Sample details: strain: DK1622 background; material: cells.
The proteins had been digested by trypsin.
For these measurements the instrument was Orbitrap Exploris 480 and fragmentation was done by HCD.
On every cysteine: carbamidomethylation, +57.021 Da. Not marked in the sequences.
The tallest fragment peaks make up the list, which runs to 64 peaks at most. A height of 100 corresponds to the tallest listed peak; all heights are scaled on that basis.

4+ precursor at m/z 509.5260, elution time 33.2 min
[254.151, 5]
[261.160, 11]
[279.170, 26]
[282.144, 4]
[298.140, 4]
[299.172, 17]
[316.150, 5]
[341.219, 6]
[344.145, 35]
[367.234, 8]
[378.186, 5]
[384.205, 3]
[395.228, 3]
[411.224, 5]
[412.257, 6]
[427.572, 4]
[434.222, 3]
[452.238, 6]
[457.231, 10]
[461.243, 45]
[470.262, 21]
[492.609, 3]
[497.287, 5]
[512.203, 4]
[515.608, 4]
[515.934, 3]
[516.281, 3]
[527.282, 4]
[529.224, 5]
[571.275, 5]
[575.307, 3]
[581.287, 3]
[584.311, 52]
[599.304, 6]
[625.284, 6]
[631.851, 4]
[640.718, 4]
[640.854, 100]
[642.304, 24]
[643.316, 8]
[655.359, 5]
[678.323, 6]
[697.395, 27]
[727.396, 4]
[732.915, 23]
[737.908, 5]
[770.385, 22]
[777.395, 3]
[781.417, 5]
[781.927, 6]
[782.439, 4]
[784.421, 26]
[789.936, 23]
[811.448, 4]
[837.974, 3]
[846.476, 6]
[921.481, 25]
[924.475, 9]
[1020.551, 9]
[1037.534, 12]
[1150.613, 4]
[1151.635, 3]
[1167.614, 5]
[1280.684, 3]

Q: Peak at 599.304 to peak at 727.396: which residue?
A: Taking the difference yields 128.092, in agreement with lysine (K), residue mass 128.095.

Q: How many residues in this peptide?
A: 18 amino acid residues.

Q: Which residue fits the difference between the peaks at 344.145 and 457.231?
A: The spacing of 113.086 matches leucine or isoleucine (L/I), whose residue mass is 113.084.

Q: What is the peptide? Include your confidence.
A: DDLLNALLFVHGKEPEPK 0.99

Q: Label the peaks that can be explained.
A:
261.160	internal LF
299.172	internal LNA
316.150	a(3)
341.219	internal LLN
344.145	b(3)
384.205	y(7)-NH3(2+)
412.257	internal LLNA
427.572	y(11)(3+)
452.238	y(8)-H2O(2+)
457.231	b(4)
461.243	y(8)(2+)
470.262	y(4)
497.287	internal LFVH
571.275	b(5)
575.307	y(10)-H2O(2+)
581.287	y(5)-H2O
584.311	y(10)(2+)
599.304	y(5)
625.284	b(6)-NH3
631.851	y(11)-H2O(2+)
640.854	y(11)(2+)
642.304	b(6)
697.395	y(12)(2+)
727.396	y(6)
732.915	y(13)(2+)
781.417	y(14)-NH3(2+)
784.421	y(7)
789.936	y(14)(2+)
846.476	y(15)(2+)
921.481	y(8)
1020.551	y(9)
1167.614	y(10)

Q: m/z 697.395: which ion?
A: m/z: 697.395 | Ion: y(12)(2+) | Description: the last 12 residues (LLFVHGKEPEPK), charge 2+

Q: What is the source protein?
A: Calcineurin-like phosphoesterase domain-containing protein (MXAN_4186, Q1D4R2), residues 143 to 160.

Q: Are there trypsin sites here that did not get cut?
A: 1 missed: after K13.